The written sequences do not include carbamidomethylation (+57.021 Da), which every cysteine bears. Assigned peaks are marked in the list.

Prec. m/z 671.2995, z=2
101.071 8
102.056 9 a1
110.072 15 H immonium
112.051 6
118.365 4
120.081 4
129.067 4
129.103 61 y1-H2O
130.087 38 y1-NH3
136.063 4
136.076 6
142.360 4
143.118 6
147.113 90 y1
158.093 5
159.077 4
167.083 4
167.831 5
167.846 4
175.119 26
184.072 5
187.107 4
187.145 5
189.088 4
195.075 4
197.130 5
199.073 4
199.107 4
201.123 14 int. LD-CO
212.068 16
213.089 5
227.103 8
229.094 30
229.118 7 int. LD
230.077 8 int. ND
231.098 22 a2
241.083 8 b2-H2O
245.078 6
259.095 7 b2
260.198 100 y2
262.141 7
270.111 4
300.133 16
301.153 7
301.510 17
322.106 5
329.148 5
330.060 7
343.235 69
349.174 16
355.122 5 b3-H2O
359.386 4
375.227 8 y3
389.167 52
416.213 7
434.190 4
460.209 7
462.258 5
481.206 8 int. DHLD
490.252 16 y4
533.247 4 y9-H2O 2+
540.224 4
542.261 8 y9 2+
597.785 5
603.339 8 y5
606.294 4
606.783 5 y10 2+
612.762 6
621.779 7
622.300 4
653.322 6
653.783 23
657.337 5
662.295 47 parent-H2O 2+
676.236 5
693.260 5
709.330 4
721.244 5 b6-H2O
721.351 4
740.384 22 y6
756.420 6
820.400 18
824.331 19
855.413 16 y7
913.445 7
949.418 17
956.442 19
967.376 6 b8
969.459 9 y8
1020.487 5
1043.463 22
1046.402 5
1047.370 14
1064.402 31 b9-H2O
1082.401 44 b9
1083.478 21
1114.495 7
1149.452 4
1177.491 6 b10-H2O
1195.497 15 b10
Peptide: EENNDHLDDLK
Confidence: very strong, 99%
Chemical formula: C54H84N16O24 | Precursor mass error: +0.0 ppm | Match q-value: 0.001 | Protein match: Ubiquitin carboxyl-terminal hydrolase 8 (USP8, A0A8V0Z7V4) | Residues: 892-902
Likely interfering peptide: NNASTDYDLSDK (2+), giving 229.094 b2, 262.141 y2, 300.133 b3, 349.174 y3, 462.258 y4, 1043.463 y9, 1114.495 y10

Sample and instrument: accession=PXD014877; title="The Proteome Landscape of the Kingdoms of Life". Sample conditions: organism: Gallus gallus; fraction: high-pH fraction 7. Protein cleavage by trypsin. MS instrument: Q Exactive | fragmentation: HCD.